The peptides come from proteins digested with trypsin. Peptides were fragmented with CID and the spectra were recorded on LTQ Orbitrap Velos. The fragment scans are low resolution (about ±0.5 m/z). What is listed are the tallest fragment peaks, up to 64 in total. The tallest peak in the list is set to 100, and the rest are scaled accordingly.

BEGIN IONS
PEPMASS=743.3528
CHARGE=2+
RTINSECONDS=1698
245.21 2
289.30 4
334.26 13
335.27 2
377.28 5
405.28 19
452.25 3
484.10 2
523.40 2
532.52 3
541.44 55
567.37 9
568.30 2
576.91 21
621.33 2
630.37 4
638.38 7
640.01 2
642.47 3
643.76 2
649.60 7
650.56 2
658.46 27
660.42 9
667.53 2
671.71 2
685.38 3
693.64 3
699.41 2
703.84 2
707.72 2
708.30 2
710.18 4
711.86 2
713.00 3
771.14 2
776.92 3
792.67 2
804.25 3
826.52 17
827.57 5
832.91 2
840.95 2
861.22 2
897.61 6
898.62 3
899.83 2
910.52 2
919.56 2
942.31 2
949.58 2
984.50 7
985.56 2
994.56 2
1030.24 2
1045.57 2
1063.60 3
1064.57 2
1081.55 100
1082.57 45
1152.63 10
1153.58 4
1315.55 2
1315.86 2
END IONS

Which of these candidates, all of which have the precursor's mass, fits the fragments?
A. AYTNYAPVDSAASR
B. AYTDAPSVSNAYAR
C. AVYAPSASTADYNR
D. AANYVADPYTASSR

Option: C; peptide: AVYAPSASTADYNR. The matched b and y ions number 3 for A, 1 for B, 18 for C and 2 for D.

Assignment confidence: confident
Interpreted peaks: y2 289.30; b3 334.26; a4 377.28; b4 405.28; y3 452.25; y10^2+ 541.44; y4 567.37; y4 13C 568.30; y11^2+ 576.91; y5-17 621.33; y5 638.38; b7-18 642.47; y12^2+ 658.46; b7 660.42; y7 826.52; y7 13C 827.57; y8 897.61; y8 13C 898.62; b10 919.56; y9 984.50; y9 13C 985.56; y10-18 1063.60; y10 1081.55; y10 13C 1082.57; y11 1152.63; y11 13C 1153.58